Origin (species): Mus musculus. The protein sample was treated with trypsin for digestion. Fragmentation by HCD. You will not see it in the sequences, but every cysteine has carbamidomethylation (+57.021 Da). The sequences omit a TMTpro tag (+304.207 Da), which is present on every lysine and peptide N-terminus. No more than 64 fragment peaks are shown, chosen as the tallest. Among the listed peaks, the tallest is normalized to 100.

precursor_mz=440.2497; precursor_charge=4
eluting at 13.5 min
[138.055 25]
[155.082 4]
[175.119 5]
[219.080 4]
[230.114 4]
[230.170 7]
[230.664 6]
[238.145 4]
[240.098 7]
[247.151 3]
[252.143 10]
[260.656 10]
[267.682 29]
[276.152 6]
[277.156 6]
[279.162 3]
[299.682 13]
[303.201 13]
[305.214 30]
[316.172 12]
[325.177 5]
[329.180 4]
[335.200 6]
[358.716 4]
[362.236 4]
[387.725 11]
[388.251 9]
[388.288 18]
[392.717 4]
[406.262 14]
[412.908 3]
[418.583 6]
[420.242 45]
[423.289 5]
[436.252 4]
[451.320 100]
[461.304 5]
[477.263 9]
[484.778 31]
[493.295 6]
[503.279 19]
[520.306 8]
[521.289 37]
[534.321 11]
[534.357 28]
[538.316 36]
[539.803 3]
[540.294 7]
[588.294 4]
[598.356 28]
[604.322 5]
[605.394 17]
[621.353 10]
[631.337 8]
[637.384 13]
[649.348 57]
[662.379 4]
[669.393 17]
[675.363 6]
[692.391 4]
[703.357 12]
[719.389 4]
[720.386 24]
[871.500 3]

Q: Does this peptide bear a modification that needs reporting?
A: No, there is none to report.

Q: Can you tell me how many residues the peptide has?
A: It has 10 residues.

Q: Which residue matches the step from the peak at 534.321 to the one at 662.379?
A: gap=128.058; residue=glutamine (Q); residue mass=128.059

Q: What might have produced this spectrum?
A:
1) TQQQPPHGEK [confident, 99%]

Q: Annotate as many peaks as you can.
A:
305.214	intact tag
387.725	y4²⁺
406.262	b1
436.252	y5²⁺
451.320	y1
484.778	y6²⁺
534.321	b2
539.803	y7-H2O²⁺
540.294	y7-NH3²⁺
604.322	y8-NH3²⁺
637.384	y3
662.379	b3
871.500	y5

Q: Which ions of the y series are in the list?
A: y1, y3, y4, y5 and y6.

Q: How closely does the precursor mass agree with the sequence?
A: The deviation from the calculated m/z of 440.2502 is -1.2 ppm.